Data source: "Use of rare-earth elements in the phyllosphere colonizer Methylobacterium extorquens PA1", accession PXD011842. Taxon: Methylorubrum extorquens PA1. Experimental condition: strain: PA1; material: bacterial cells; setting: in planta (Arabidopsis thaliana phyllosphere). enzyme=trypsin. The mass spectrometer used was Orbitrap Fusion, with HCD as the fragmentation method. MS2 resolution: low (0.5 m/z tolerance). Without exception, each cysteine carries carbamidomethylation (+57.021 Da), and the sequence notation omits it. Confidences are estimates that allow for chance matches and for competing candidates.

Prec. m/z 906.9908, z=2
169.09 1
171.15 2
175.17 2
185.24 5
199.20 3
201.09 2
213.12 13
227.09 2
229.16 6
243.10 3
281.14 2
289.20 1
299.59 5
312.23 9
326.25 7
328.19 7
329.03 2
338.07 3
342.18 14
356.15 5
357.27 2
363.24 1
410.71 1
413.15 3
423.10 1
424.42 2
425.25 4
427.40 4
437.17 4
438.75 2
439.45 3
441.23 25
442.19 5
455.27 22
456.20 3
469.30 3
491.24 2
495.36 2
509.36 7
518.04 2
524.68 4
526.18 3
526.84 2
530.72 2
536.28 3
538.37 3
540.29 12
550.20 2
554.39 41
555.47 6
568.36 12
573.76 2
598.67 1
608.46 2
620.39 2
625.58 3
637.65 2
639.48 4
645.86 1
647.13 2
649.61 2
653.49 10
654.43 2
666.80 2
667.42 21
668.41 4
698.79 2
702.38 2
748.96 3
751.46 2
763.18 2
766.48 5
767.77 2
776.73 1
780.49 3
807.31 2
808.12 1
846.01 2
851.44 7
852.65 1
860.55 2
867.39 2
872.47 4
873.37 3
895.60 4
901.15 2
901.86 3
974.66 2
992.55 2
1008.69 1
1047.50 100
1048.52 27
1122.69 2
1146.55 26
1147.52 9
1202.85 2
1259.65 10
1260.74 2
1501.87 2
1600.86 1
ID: no reliable match
Neutral mass: 1811.967 Da